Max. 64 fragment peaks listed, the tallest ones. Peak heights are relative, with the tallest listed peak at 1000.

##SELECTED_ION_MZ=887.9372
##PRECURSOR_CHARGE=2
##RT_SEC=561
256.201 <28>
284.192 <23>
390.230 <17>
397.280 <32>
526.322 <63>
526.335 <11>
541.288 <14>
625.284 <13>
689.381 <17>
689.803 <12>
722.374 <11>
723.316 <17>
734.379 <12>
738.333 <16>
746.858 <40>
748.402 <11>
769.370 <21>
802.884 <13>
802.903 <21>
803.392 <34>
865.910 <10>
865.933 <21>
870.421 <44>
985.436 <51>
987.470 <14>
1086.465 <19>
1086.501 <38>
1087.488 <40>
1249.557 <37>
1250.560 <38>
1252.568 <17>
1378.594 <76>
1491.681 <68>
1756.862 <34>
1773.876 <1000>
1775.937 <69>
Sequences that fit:
* [Carbamidomethyl]-LLLEYTDTSYEDKK (prob. 90%)
Molecular formula: C79H123N17O29; Monoisotopic mass: 1773.8673 Da; Backbone bonds with an ion: 9 of 13; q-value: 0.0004
Identified fragments:
256.201	a2
284.192	b2
390.230	y3
397.280	b3
526.322	b4
625.284	y10++
689.381	b5
689.803	y11++
769.370	y6
802.884	y13++
870.421	y7
985.436	y8
1086.501	y9
1249.557	y10
1250.560	y10 M+1
1378.594	y11
1491.681	y12

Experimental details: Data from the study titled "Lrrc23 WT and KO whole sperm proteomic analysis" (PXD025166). Sample origin: Mus musculus. Proteins were proteolysed with trypsin. The instrument was timsTOF Pro.